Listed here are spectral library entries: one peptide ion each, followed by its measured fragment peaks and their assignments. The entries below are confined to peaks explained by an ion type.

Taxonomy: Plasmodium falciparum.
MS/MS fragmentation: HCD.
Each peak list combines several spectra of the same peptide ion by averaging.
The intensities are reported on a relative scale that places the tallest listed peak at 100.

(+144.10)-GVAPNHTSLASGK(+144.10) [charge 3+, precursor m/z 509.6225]
110.0717 = 100 imm H;
145.1088 = 22 tag ion;
201.1246 = 4 internal-SL;
202.1308 = 10 b1;
273.2056 = 9 a2;
291.2165 = 47 y1;
301.2010 = 22 b2;
344.2437 = 6 a3;
348.2384 = 30 y2;
352.1876 = 12 b6-NH3 2+;
360.7011 = 24 b6 2+;
372.2385 = 60 b3;
402.2198 = 12 b7-H2O 2+;
402.7140 = 15 b7-NH3 2+;
411.2251 = 14 b7 2+;
435.2711 = 58 y3;
445.7361 = 21 b8-H2O 2+;
454.7399 = 5 b8 2+;
463.7651 = 8 y8-H2O 2+;
488.3001 = 4 y4-H2O;
502.2781 = 6 b9-H2O 2+;
503.6222 = 17 p-H2O 3+;
506.3086 = 59 y4;
555.3411 = 6 a5;
583.3354 = 71 b5;
619.3937 = 23 y5;
688.4154 = 4 y6-H2O;
706.4261 = 41 y6;
807.4747 = 17 y7
Confidence in the match: 99%

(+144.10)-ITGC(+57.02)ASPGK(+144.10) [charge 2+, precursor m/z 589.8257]
145.1069 = 15 tag ion;
291.2142 = 28 y1;
348.2365 = 9 y2;
445.2893 = 100 y3;
532.3228 = 34 y4;
548.2988 = 10 a4;
576.2913 = 14 b4;
603.3618 = 31 y5;
647.3317 = 15 b5;
716.3500 = 10 b6-H2O;
734.3583 = 14 b6;
763.3885 = 10 y6;
820.4108 = 21 y7;
921.4583 = 46 y8
Confidence in the match: 99%

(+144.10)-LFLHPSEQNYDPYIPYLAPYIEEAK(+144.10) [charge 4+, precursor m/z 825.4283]
110.0715 = 76 imm H;
136.0759 = 41 imm Y;
145.1087 = 33 tag ion;
291.2150 = 100 y1;
362.2525 = 35 y2;
374.2076 = 37 internal-PYI;
405.2625 = 12 b2;
491.2961 = 19 y3;
518.3469 = 31 b3;
605.8216 = 27 b9 2+;
620.3381 = 26 y4;
627.4116 = 19 a4;
655.4058 = 32 b4;
687.3532 = 10 b10 2+;
715.4128 = 16 y5-H2O;
733.4229 = 21 y5;
735.8613 = 11 b11-H2O 2+;
736.3583 = 15 b11-NH3 2+;
744.8663 = 89 b11 2+;
793.3929 = 14 b12 2+;
993.5387 = 46 y7
Confidence in the match: 99%